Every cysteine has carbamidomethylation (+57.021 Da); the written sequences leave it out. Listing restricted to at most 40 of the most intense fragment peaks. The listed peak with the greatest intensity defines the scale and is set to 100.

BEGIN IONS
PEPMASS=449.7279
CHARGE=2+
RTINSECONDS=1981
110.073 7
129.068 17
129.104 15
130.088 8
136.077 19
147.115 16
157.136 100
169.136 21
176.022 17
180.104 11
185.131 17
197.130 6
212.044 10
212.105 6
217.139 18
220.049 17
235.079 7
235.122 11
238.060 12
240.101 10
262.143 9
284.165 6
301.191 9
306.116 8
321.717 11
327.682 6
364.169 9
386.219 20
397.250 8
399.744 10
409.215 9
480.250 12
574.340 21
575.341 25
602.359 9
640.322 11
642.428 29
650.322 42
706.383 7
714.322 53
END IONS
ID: AISM(ox)AFDK
Match confidence: 50%
Other possibilities: ALSM(ox)AFDK (prob. 50%)
These differ only by I and L, which have the same mass.
Precursor neutral mass: 897.441 Da
Identified fragments (first sequence): 129.104 [y1-H2O], 130.088 [y1-NH3], 147.115 [y1], 157.136 [a2], 185.131 [b2], 262.143 [y2], 306.116 [internal SM(ox)A], 409.215 [y3], 480.250 [y4], 650.322 [y6-CH4SO], 714.322 [y6]

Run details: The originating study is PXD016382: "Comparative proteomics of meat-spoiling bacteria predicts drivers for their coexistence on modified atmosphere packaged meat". The protease used was trypsin. Instrument used: Q Exactive HF-X. Fragmentation used: HCD.